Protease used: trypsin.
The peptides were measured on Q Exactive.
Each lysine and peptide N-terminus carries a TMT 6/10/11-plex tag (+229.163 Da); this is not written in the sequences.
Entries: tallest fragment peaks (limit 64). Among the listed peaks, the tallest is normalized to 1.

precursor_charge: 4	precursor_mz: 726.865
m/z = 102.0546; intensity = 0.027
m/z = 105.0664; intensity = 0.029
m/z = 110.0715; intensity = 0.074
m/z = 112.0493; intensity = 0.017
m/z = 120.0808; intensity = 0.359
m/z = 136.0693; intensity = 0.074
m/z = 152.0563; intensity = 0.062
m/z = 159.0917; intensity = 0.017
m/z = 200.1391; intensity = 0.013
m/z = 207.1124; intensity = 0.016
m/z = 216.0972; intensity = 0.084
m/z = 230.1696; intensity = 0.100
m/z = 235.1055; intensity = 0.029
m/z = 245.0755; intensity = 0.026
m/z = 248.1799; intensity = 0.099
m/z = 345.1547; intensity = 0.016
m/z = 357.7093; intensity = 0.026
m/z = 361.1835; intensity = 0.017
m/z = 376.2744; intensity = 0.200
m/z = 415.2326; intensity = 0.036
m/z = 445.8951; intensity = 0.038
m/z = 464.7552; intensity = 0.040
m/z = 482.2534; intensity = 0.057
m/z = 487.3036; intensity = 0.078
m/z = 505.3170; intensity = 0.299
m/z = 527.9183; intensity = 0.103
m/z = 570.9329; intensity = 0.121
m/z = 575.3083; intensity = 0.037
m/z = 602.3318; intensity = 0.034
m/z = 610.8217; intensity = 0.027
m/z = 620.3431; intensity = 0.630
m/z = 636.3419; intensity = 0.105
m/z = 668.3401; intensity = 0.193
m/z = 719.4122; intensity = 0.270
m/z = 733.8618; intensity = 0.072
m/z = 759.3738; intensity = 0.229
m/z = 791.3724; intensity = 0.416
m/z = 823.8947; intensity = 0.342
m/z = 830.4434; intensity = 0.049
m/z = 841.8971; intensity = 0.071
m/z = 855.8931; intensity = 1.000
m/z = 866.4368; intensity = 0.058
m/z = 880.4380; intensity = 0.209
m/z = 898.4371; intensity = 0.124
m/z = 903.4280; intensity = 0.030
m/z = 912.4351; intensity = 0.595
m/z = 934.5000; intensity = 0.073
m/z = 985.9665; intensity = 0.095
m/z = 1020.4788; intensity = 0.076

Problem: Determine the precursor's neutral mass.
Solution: Evaluating 4 × (m/z − 1.00728) gives 2903.431 Da.

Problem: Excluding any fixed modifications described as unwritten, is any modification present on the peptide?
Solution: Yes, record oxidation on M5.

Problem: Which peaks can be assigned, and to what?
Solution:
y1 376.2744
y2 505.3170
y3 620.3431
y4 719.4122
y6 934.5000
b2 482.2534
b5++ 575.3083
b6++ 610.8217
b7++ 668.3401
b7+++ 445.8951
b8++ 733.8618
b9++ 791.3724
b9+++ 527.9183
b10++ 855.8931
b10+++ 570.9329
b11++ 912.4351
b12++ 985.9665
y2-H2O 487.3036
y3-H2O 602.3318
y5-NH3 830.4434
y5-H2O++ 415.2326
b11-H2O++ 903.4280
b13-H2O++ 1020.4788
int. FS-CO 207.1124
int. SQ 216.0972
int. FS 235.1055
int. DE 245.0755
imm E 102.0546
imm H 110.0715
imm F 120.0808
cleaved tag 230.1696

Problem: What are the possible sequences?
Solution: HDKYM(+15.99)ADMDELFSQVDEK, 99%